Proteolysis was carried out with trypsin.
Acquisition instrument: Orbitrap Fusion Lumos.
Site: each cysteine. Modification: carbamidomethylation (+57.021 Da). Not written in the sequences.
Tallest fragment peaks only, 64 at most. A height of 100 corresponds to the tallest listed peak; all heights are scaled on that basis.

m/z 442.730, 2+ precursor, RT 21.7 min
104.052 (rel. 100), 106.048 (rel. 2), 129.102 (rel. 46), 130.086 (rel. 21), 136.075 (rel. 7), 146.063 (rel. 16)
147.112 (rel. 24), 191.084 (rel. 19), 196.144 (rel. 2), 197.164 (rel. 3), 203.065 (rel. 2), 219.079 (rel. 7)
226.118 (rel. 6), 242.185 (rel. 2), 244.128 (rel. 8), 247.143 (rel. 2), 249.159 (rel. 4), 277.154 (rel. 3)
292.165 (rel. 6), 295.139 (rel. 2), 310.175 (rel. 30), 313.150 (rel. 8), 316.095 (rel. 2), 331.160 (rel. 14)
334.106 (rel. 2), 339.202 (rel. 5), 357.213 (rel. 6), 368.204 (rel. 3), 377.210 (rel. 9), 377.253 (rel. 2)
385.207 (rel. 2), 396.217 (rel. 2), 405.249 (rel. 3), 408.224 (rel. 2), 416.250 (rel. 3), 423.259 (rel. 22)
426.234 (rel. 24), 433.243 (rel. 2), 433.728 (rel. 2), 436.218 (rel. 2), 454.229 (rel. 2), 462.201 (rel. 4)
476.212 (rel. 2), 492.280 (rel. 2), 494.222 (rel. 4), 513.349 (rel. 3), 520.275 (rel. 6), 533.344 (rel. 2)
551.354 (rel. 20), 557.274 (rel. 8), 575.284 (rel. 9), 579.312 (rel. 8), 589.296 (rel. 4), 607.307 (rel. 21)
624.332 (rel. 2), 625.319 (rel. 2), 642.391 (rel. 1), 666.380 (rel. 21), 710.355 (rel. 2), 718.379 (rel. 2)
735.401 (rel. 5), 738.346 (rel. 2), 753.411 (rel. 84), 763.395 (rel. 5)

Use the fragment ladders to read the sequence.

Neutral mass 883.445 Da (precursor m/z 442.730, 2+).

Stepping through the y ions from the C-terminus, beginning from water plus a proton (19.018):
y1 147.112: +128.094 = K
y2 310.175: +163.063 = Y
y3 423.259: +113.084 = L/I
y4 551.354: +128.095 = K
y5 666.380: +115.026 = D
y6 753.411: +87.031 = S
Taking the last y ion from MH+ leaves 131.04 = M

b-ion ladder, read starting at the N-terminus, from a single proton (1.007):
b2 219.079: +218.072 = a gap that could be A + M(+15.99), or M + S
b3 334.106: +115.027 = D
b4 462.201: +128.095 = K
b5 575.284: +113.083 = L/I
b6 738.346: +163.062 = Y
Between the last b ion and the whole peptide (MH+ - H2O): 128.10 = K

Matched peptide: MSDKLYK. Calculated mass: 883.447 Da. Note that the steps do not separate L from I.

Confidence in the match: near certain
Peak labels:
104.052: immonium M
129.102: y1-H2O
130.086: y1-NH3
136.075: immonium Y
147.112: y1
191.084: a2
203.065: SD internal
219.079: b2
242.185: KL internal
244.128: DK internal
249.159: LY-CO internal
277.154: LY internal
292.165: y2-H2O
310.175: y2
313.150: SDK-H2O internal
316.095: b3-H2O
331.160: SDK internal
334.106: b3
357.213: DKL internal
368.204: y6-H2O 2+
377.210: y6 2+
405.249: y3-H2O
423.259: y3
433.728: prec-H2O 2+
462.201: b4
520.275: DKLY internal
533.344: y4-H2O
551.354: y4
557.274: b5-H2O
575.284: b5
666.380: y5
710.355: a6
735.401: y6-H2O
738.346: b6
753.411: y6